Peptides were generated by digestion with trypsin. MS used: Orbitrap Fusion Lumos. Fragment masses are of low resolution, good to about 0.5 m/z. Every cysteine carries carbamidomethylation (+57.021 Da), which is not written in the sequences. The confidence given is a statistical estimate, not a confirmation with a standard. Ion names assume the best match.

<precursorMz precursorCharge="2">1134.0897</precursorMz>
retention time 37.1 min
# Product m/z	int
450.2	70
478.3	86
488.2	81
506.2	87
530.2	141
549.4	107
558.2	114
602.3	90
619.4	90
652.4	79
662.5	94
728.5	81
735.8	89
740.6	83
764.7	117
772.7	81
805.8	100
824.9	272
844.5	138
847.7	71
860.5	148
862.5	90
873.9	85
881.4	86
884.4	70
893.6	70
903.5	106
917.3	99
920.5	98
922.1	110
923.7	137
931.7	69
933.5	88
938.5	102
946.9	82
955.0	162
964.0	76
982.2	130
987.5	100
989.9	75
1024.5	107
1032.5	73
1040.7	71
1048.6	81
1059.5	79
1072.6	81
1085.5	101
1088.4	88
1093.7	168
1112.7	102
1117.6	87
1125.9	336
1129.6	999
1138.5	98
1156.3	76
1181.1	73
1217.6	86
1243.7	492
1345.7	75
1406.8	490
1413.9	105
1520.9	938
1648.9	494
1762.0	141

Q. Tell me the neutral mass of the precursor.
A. A neutral mass of 2266.165 Da follows from (m/z − 1.00728) × 2.

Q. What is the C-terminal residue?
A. Arginine, symbol R.

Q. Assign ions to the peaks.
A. 450.2 is y4+, 549.4 is y5+ +V, 662.5 is y6+ +L, 903.5 is y8+ +QI, 1032.5 is y9+ +E, 1129.6 is y10+ +P, 1243.7 is y11+ +N, 1406.8 is y12+ +Y, 1520.9 is y13+ +N, 1648.9 is y14+ +K, 824.9 is y14++, 1762.0 is y15+ +L, 881.4 is y15++, 955.0 is y16++ +F, 506.2 is b5+, 619.4 is b6+ +L, 1024.5 is b9+ +KNY, 1138.5 is b10+ +N, 1112.7 is y10-NH3+, 488.2 is b5-H2O+, 602.3 is b6-NH3+, 844.5 is b8-NH3+, 1217.6 is b11-H2O+, 478.3 is a5+

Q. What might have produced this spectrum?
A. TAADFLKNYNPEQILVTSSR
Assignment confidence: very strong, 99%

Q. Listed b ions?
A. b5, b6, b9 and b10.